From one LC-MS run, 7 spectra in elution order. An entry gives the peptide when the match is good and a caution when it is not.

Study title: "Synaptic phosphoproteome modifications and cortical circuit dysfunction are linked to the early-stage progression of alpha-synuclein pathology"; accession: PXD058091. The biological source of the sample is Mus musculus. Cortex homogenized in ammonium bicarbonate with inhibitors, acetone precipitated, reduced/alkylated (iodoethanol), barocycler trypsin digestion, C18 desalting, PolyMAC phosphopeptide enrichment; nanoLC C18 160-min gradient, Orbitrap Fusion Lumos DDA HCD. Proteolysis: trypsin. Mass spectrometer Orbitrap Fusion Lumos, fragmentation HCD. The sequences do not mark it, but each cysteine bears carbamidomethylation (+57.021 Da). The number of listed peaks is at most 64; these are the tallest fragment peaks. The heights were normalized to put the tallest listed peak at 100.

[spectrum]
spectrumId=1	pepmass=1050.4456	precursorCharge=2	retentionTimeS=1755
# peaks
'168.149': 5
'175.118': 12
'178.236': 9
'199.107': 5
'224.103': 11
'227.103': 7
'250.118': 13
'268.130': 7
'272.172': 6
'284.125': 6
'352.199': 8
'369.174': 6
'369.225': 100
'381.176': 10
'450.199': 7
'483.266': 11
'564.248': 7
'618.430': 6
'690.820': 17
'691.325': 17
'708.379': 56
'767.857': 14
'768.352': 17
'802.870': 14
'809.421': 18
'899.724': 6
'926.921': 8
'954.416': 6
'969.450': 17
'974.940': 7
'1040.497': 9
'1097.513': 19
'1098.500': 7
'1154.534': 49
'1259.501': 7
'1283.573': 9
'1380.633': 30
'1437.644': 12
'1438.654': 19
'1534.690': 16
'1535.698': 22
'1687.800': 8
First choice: (+42.01)-AS(+79.97)PTSPGPEGGACTPQNPPR (0.60); alternatively (+42.01)-ASPTS(+79.97)PGPEGGACTPQNPPR (0.30); alternatively (+42.01)-ASPT(+79.97)SPGPEGGACTPQNPPR (0.10)
Localization is not certain.
Annotation for the first candidate: 175.118 y1 | 272.172 y2 | 369.225 y3 | 483.266 y4 | 708.379 y6 | 809.421 y7 | 969.450 y8 | 1040.497 y9 | 1097.513 y10 | 1154.534 y11 | 1283.573 y12 | 1380.633 y13 | 690.820 y13(2+) | 1437.644 y14 | 1534.690 y15 | 767.857 y15(2+) | 352.199 y3-17 | 802.870 y16-17(2+) | 381.176 b4-98 | 199.107 internal PT | 227.103 internal PE | 284.125 internal GPE | 691.325 y13(2+) iso1 | 768.352 y15(2+) iso1 | 1438.654 y14 iso1 | 1535.698 y15 iso1

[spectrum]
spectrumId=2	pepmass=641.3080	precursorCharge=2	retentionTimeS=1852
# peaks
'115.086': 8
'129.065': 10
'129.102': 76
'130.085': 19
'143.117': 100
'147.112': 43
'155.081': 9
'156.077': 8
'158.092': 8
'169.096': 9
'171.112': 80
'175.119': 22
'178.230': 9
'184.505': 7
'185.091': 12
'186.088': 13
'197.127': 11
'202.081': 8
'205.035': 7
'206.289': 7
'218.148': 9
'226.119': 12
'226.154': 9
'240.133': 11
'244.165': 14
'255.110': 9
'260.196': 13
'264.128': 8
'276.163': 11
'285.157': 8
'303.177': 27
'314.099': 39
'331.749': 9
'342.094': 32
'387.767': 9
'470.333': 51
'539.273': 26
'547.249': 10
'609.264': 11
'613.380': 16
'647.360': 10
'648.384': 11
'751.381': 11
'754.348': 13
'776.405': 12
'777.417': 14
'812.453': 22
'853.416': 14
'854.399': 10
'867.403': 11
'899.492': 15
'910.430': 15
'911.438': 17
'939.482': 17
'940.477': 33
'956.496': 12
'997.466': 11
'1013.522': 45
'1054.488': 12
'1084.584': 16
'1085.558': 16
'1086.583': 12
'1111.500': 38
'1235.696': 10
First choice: VAGGSGSES(+79.97)PLLK (0.85); alternatively VAGGSGS(+79.97)ESPLLK (0.15)
Localization is not certain.
Modifications: phosphorylation on S9 | Calculated monoisotopic mass: 1280.6013 Da | Bonds covered: 8 of 12 | Residues whose order the peaks leave open: V1-A2, S7-S9, P10-L11
Annotation for the first candidate: 147.112 y1 | 260.196 y2 | 470.333 y4 | 853.416 y7 | 910.430 y8 | 997.466 y9 | 1054.488 y10 | 1111.500 y11 | 171.112 b2 | 285.157 b4 | 129.102 y1-18 | 130.085 y1-17 | 812.453 y8-98 | 899.492 y9-98 | 956.496 y10-98 | 1013.522 y11-98 | 547.249 y11-18(2+) | 1084.584 y12-98 | 143.117 a2 | 129.065 internal AG | 186.088 internal AGG | 202.081 internal GGS

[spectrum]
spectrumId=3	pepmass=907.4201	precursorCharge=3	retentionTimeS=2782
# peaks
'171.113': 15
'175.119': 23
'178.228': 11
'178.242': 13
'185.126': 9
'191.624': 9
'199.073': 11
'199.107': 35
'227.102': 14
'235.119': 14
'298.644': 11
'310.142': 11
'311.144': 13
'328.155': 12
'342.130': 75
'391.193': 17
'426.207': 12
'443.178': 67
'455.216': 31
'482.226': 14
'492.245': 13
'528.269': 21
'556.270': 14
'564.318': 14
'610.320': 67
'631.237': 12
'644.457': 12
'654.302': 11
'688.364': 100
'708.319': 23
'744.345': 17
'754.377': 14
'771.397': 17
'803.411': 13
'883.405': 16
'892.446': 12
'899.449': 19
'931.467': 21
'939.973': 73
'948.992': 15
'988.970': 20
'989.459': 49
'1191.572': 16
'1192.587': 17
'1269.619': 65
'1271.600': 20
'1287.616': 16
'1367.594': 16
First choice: TPEDISTPPEGTKPCLQT(+79.97)PVTSER (0.99)
Modifications: phosphorylation on T18 | Calculated monoisotopic mass: 2719.2412 Da | Bonds covered: 10 of 23 | Residues whose order the peaks leave open: T1-P2, S6-T7, P8-K13, P14-T18, P19-V20, S22-E23
Annotation: 175.119 y1 | 391.193 y3 | 492.245 y4 | 688.364 y6 | 1367.594 y11 | 988.970 y17(2+) | 199.107 b2 | 328.155 b3 | 443.178 b4 | 556.270 b5 | 744.345 b7 | 771.397 y7-98 | 899.449 y8-98 | 1269.619 y11-98 | 883.405 y15-17(2+) | 939.973 y17-98(2+) | 310.142 b3-18 | 171.113 a2 | 528.269 a5 | 227.102 internal PE | 342.130 internal PED | 455.216 internal PEDI | 482.226 internal PPEGT | 610.320 internal PPEGTK

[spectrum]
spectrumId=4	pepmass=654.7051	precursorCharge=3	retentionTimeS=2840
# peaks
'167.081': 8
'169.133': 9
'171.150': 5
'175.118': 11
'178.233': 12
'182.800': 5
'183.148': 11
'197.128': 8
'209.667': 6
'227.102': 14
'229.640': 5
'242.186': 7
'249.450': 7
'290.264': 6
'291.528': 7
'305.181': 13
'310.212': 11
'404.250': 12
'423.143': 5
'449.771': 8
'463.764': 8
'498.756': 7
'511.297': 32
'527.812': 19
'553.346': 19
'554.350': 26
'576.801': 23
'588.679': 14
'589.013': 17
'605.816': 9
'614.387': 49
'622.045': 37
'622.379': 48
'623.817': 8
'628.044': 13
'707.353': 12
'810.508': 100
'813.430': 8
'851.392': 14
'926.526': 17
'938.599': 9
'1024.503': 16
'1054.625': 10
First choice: KLRS(+79.97)VSCLKPVPIVGTK (0.50); alternatively KLRSVS(+79.97)CLKPVPIVGTK (0.40)
Localization is not certain.
Annotation for the first candidate: 305.181 y3 | 404.250 y4 | 614.387 y6 | 810.508 y8 | 938.599 y9 | 242.186 b2 | 1024.503 b8 | 576.801 b9(2+) | 926.526 b8-98 | 463.764 b8-98(2+) | 1054.625 b9-98 | 527.812 b9-98(2+) | 622.045 precursor-98(3+) | 169.133 internal PV-28 | 197.128 internal PV | 310.212 internal VPI | 622.379 precursor-98(3+) iso1

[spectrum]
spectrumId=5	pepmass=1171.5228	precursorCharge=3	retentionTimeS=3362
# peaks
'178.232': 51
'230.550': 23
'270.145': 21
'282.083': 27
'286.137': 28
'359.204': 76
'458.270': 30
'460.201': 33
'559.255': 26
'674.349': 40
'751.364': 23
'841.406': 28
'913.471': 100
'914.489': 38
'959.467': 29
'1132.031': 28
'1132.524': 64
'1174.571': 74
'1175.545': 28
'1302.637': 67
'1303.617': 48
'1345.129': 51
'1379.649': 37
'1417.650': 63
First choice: SSLGDPTS(+79.97)PSQLGCGAGSDLKDGASSSPAASEVPSR (0.65); alternatively SSLGDPTSPS(+79.97)QLGCGAGSDLKDGASSSPAASEVPSR (0.15); alternatively SSLGDPT(+79.97)SPSQLGCGAGSDLKDGASSSPAASEVPSR (0.05)
Localization is not certain.
Annotation for the first candidate: 359.204 y3 | 458.270 y4 | 674.349 y6 | 913.471 y9 | 1174.571 y12 | 1302.637 y14 | 1417.650 y15 | 959.467 y20(2+) | 1132.031 y24(2+) | 460.201 b5 | 270.145 b3-18 | 1132.524 y24(2+) iso1

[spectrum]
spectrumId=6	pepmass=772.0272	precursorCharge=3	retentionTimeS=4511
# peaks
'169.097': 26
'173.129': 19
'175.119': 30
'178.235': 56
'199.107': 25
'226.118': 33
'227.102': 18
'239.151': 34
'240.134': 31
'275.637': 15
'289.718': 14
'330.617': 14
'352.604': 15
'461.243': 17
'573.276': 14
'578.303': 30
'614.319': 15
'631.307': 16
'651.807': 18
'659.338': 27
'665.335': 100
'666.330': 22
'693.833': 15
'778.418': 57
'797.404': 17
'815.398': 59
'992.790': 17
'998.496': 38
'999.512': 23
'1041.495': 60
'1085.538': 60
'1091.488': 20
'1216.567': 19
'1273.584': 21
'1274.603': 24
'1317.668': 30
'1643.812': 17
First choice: QKFNS(+79.97)LDKGMSGYLSGFQAR (0.90)
Modifications: phosphorylation on S5 | Calculated monoisotopic mass: 2313.0613 Da | Bonds covered: 9 of 19 | Residues whose order the peaks leave open: Q1-S5, L6-K8, G12-Y13, G16-A19
Annotation: 175.119 y1 | 578.303 y5 | 665.335 y6 | 778.418 y7 | 998.496 y9 | 1085.538 y10 | 1216.567 y11 | 1273.584 y12 | 815.398 y15(2+) | 1041.495 b8 | 239.151 b2-18 | 240.134 b2-17

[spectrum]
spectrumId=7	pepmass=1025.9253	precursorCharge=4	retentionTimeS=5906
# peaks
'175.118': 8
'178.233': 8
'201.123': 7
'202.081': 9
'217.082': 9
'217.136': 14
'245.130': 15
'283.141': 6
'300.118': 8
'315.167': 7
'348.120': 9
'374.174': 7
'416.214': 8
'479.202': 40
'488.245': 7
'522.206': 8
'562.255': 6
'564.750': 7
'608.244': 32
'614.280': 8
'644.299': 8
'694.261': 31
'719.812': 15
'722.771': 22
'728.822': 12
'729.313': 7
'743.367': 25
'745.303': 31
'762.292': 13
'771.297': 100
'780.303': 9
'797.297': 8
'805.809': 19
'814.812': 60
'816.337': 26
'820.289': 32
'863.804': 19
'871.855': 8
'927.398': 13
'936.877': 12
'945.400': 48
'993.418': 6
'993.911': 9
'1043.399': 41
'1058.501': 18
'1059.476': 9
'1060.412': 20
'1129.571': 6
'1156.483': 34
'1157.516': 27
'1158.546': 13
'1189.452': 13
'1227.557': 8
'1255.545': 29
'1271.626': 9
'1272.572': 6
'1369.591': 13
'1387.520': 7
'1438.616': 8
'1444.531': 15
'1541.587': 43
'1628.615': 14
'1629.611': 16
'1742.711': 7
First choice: TETRSS(+79.97)VSDLVNSLTSEMLMLSPGS(+79.97)EEDEAHEGCSR (0.45); alternatively TETRS(+79.97)SVSDLVNSLTSEMLMLSPGS(+79.97)EEDEAHEGCSR (0.40); alternatively TETRSSVS(+79.97)DLVNSLTSEMLMLSPGS(+79.97)EEDEAHEGCSR (0.05)
Localization is not certain.
Annotation for the first candidate: 175.118 y1 | 479.202 y4 | 608.244 y5 | 745.303 y6 | 816.337 y7 | 1060.412 y9 | 1189.452 y10 | 820.289 y14(2+) | 863.804 y15(2+) | 488.245 b4 | 1043.399 b9 | 522.206 b9(2+) | 1156.483 b10 | 1255.545 b11 | 1369.591 b12 | 728.822 b13(2+) | 1387.520 y12-98 | 694.261 y12-98(2+) | 1444.531 y13-98 | 722.771 y13-98(2+) | 1541.587 y14-98 | 771.297 y14-98(2+) | 1628.615 y15-98 | 814.812 y15-98(2+) | 936.877 y17-98(2+) | 993.418 y18-98(2+) | 644.299 b6-98 | 743.367 b7-98 | 1058.501 b10-98 | 1271.626 b12-98 | 1438.616 b13-18 | 719.812 b13-18(2+) | 1227.557 a11 | 201.123 internal SL | 202.081 internal NS | 217.082 internal SE | 217.136 internal ML-28 | 245.130 internal ML | 315.167 internal NSL | 348.120 internal SEM | 374.174 internal EML | 416.214 internal NSLT | 993.911 y18-98(2+) iso1 | 1629.611 y15-98 iso1